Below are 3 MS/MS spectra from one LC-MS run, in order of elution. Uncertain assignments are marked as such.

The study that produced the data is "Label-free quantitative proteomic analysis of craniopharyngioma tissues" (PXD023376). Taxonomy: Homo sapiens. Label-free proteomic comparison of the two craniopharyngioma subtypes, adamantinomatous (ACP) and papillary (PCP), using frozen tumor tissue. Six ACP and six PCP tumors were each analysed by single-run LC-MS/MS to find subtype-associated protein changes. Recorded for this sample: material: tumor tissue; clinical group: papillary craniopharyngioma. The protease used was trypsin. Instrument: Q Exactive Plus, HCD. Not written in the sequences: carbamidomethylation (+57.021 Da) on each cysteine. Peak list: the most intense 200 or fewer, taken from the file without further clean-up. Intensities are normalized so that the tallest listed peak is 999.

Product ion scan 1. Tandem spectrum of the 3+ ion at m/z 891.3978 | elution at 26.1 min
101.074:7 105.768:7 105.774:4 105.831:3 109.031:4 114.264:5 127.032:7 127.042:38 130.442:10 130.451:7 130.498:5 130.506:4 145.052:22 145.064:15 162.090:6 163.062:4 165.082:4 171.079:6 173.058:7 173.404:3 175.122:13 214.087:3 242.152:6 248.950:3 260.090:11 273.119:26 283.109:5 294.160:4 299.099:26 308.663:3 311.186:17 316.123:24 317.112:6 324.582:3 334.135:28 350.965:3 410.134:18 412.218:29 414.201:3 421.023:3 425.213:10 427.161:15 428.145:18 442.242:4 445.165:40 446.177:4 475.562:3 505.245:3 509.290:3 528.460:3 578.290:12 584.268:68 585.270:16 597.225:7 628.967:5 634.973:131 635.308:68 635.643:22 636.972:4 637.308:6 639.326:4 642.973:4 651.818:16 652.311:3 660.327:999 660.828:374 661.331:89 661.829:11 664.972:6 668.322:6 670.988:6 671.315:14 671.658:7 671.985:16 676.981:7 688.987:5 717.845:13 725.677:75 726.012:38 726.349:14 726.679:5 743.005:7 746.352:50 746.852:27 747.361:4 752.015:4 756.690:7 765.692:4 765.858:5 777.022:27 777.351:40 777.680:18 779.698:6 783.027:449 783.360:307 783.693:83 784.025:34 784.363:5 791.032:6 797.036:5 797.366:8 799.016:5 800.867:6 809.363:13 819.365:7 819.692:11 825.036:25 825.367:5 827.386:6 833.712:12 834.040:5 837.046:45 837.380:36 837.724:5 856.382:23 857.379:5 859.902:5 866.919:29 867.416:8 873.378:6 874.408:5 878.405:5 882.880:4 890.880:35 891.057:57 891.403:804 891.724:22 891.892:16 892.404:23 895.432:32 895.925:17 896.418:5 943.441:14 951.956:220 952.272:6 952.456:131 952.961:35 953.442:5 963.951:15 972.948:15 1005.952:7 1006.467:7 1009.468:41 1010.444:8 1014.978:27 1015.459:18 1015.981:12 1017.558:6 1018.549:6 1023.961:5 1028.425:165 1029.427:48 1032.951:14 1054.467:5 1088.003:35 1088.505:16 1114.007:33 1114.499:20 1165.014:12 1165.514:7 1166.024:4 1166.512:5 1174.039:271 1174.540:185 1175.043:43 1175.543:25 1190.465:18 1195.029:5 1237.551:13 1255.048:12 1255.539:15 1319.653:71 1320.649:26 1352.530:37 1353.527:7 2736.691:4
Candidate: THHHLCCRHPPSPTRDECFAR at M+1
How sure: uncertain
Close rivals: n/a
Annotation: 943.44 (y(15) 2+); 175.12 (y(1)); 809.36 (b(13) 2+); 668.32 (y(11) 2+); 800.87 (b(13)-NH3 2+); 953.44 (y(7)); 859.90 (b(14) 2+); 1054.47 (y(8))

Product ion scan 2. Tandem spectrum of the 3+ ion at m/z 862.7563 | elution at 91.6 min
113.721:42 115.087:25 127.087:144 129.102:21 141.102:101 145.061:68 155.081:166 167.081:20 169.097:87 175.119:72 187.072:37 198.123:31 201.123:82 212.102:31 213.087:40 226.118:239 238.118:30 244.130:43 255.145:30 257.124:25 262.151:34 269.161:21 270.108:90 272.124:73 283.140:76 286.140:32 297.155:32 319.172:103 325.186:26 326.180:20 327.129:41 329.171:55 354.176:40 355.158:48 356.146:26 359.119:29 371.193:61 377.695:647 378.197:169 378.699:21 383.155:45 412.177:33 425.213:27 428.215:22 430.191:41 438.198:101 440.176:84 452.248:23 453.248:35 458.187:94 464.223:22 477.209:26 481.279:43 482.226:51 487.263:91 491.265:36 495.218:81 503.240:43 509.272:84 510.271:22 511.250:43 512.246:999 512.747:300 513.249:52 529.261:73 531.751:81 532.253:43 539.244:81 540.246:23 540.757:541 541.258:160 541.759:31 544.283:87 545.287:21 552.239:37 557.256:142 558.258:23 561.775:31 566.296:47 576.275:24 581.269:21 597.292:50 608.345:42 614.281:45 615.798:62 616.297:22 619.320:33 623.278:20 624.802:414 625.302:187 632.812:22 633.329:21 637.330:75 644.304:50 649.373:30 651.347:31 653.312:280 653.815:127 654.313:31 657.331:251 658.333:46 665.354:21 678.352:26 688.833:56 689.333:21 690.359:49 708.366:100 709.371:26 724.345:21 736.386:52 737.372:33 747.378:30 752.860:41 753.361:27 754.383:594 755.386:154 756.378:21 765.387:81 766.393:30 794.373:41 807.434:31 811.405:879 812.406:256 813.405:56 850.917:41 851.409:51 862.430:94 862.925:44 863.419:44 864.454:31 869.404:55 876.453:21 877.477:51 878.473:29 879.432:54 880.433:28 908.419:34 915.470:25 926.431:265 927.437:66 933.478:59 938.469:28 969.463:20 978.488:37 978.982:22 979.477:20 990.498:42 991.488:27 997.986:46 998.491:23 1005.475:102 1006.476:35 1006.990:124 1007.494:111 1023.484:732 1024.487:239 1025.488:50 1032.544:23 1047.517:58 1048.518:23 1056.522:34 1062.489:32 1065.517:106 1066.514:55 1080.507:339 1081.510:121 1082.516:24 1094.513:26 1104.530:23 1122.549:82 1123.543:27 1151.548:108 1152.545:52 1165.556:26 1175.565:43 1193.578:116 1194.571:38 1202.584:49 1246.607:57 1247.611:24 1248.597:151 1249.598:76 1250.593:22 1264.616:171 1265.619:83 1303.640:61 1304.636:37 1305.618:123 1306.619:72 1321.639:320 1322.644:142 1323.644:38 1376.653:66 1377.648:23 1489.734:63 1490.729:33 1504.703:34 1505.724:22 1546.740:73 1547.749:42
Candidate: unknown

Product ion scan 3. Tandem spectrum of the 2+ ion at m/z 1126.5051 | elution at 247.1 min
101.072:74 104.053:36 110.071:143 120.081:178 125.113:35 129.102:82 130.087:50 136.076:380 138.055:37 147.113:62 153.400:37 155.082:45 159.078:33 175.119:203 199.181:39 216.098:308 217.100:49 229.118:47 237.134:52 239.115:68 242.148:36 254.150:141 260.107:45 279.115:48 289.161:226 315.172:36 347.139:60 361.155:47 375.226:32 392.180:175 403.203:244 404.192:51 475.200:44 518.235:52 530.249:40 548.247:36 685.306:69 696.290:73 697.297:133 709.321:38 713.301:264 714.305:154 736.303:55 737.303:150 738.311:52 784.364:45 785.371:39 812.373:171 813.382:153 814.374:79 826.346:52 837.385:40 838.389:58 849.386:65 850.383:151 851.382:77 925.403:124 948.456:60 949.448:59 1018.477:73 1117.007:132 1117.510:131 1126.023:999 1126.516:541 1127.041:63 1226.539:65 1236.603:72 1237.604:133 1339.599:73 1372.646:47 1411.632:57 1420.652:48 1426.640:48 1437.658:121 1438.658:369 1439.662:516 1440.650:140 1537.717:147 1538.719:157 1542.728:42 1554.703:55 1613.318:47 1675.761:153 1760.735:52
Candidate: ASIMFM[Oxidation]QSIDSVVEFCNEK at M+1
How sure: probable
Close rivals: ASIM[Oxidation]FMQSIDSVVEFCNEK at M+1 - outside chance
The doubt is over which residue is modified.
Monoisotopic mass: 2250.0007 Da
Bond coverage: 10 of 18
Annotation, taking the likeliest candidate: 403.20 (b(4)); 120.08 (imm F); 1538.72 (b(14)-NH3 iso1); 1537.72 (b(14)-NH3); 254.15 (b(3)-H2O); 697.30 (b(6)); 1117.01 (precursor-H2O 2+); 1117.51 (precursor-H2O 2+ iso1); 925.40 (y(7)); 129.10 (y(1)-H2O); 101.07 (imm Q); 1339.60 (y(11)); 1226.54 (y(10)); 147.11 (y(1)); 1554.70 (b(14)); 826.35 (y(6)); 130.09 (y(1)-NH3); 1426.64 (y(12)); 104.05 (imm M); 159.08 (b(2))